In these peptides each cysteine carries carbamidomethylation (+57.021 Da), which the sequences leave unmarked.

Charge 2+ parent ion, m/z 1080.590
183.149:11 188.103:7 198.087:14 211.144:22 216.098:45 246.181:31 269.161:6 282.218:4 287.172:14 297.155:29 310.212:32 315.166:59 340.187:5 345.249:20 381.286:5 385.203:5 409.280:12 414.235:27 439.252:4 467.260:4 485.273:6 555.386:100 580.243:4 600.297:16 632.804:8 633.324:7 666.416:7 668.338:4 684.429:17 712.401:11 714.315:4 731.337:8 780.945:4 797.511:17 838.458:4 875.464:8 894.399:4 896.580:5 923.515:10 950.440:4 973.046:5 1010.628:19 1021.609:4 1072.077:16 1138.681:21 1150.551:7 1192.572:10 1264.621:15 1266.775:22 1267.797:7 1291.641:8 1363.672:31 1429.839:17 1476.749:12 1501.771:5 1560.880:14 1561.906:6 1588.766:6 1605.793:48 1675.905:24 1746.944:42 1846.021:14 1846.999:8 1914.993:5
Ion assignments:
- 246.181: y_2
- 345.249: y_3
- 555.386: y_5
- 684.429: y_6
- 797.511: y_7
- 896.580: y_8
- 1010.628: y_9
- 1138.681: y_10
- 1266.775: y_11
- 1429.839: y_12
- 1560.880: y_13
- 780.945: y_13^2
- 1675.905: y_14
- 838.458: y_14^2
- 1746.944: y_15
- 1846.021: y_16
- 923.515: y_16^2
- 973.046: y_17^2
- 216.098: b_2
- 315.166: b_3
- 414.235: b_4
- 485.273: b_5
- 600.297: b_6
- 731.337: b_7
- 894.399: b_8
- 1150.551: b_10
- 632.804: b_11^2
- 1363.672: b_12
- 1476.749: b_13
- 1605.793: b_14
- 1914.993: b_17
- 666.416: y_6-H2O
- 198.087: b_2-H2O
- 297.155: b_3-H2O
- 467.260: b_5-H2O
- 714.315: b_7-NH3
- 1588.766: b_14-NH3
- 188.103: a_2
- 287.172: a_3
- 1072.077: precursor-NH3^2
- 183.149: int. PL-CO
- 211.144: int. PL
- 310.212: int. PLV
- 340.187: int. LEP
- 409.280: int. PLVV
- 439.252: int. VLEP
Sequence: NTVVADMYKQNVLEPLVVK
Conf.: very high, 99%
Other contenders: none
PTMs: none | Intensity explained: 88% | Bonds covered: 15 of 18 | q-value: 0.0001 | Protein match: Archaeal thermosome (ths5, A0A060HJE7) | Residues: 488-506 | Observed mass: 2159.165 Da | Stretches of unproven order: N1-T2, P15-L16, V18-K19

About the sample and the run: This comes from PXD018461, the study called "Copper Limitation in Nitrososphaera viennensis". organism=Nitrososphaera viennensis EN76. The sample: strain: EN76; material: cells; treatment: copper limitation (TETA chelator); time: 13 days; extract: TRIzol protein extract. Peptides were produced with trypsin as the protease. The instrument was Q Exactive Plus. The software merged each recognised isotope cluster into one peak at charge 1.